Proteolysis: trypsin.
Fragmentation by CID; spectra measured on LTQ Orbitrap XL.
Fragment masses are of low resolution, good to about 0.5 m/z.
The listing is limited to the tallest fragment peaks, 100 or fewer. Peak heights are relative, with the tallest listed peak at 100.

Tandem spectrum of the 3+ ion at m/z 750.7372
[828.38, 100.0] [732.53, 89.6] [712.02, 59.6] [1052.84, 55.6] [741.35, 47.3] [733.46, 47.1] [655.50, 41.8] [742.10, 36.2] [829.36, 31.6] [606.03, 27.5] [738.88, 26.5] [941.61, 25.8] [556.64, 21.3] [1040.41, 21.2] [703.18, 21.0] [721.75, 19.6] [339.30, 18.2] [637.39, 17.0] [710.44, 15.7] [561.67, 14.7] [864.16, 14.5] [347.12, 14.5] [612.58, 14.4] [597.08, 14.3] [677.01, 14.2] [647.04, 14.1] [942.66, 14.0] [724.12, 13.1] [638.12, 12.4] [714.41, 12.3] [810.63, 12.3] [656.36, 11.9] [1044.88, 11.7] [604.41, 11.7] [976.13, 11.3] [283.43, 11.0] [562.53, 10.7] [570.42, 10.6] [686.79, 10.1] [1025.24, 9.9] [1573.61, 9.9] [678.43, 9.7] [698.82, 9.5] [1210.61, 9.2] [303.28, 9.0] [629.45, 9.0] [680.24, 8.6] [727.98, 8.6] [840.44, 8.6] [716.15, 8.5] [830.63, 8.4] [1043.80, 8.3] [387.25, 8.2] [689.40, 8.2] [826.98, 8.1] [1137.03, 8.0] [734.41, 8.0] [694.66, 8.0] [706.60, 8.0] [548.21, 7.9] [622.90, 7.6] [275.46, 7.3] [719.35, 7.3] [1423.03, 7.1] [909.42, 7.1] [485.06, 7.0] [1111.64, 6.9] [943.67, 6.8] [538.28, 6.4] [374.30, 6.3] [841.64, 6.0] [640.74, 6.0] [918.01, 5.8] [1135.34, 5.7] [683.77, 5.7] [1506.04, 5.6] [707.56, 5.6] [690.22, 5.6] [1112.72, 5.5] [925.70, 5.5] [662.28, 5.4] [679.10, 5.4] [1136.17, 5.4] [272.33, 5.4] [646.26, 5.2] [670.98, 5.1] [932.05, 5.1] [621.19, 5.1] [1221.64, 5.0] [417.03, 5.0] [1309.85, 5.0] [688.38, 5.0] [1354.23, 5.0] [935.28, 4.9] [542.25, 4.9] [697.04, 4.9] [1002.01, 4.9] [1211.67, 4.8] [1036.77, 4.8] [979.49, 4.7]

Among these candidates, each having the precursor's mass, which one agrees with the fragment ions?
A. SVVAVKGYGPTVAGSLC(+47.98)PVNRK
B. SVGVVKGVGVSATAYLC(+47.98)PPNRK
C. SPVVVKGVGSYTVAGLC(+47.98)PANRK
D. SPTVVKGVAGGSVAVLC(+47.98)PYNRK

Best fit: D
Matched b and y ions stand at 5 for A, 11 for B, 6 for C and 22 for D.

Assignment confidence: 90%
Peak assignments:
y2: 303.28
y5²⁺: 339.30
y3: 417.03
b13²⁺: 570.42
b14²⁺ or y10²⁺: 606.03
b15²⁺: 655.50
y20³⁺: 689.40
y13²⁺: 706.60
b16²⁺: 712.02
y21³⁺: 721.75
y14²⁺: 742.10
b18-H2O²⁺: 826.98
y6: 828.38
y6 isotope: 829.36
y7: 941.61
y7 isotope: 942.66
y8 or b12: 1040.41
b21²⁺: 1052.84
y9: 1111.64
y9 isotope: 1112.72
y10 or b14: 1210.61
b15: 1309.85
b17: 1573.61